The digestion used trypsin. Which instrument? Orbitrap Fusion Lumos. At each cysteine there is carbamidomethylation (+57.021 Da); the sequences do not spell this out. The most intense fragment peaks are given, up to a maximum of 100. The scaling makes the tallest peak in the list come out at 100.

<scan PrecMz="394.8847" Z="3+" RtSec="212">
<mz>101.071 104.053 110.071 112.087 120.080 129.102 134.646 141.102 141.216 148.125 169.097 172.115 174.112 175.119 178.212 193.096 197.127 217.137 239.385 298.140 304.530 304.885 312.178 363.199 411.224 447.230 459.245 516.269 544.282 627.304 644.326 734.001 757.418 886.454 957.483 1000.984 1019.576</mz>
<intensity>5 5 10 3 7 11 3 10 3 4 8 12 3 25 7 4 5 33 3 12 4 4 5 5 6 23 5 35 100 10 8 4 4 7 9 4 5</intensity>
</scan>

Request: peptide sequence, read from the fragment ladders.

Precursor m/z 394.8847 at 3+ works out to 1181.632 Da neutral mass.

Beginning at water plus a proton (19.018), read the y ions from the C-terminus:
y1 175.119: +156.101 = R
y2 312.178: +137.059 = H
y3 459.245: +147.067 = F
y4 516.269: +57.024 = G
y5 644.326: +128.057 = Q
y6 757.418: +113.092 = L/I
y7 886.454: +129.036 = E
y8 957.483: +71.029 = A
The last y ion falls 225.16 short of MH+, which corresponds to perhaps K + P (order unknown)

From these steps alone: <225.16>AELQGFHR. Leu and Ile weigh the same, so both are written L.

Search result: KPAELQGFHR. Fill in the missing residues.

225.16 = KP (calculated 225.148)
Its calculated mass is 1181.631 Da, and the precursor gives 1181.632.

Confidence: 0.99
Matched peaks: 175.119 (y_1) | 312.178 (y_2) | 459.245 (y_3) | 516.269 (y_4) | 644.326 (y_5) | 757.418 (y_6) | 886.454 (y_7) | 957.483 (y_8) | 627.304 (y_5-NH3) | 298.140 (int PAE) | 411.224 (int PAEL) | 101.071 (immonium Q) | 110.071 (immonium H) | 112.087 (immonium R-NH3) | 120.080 (immonium F)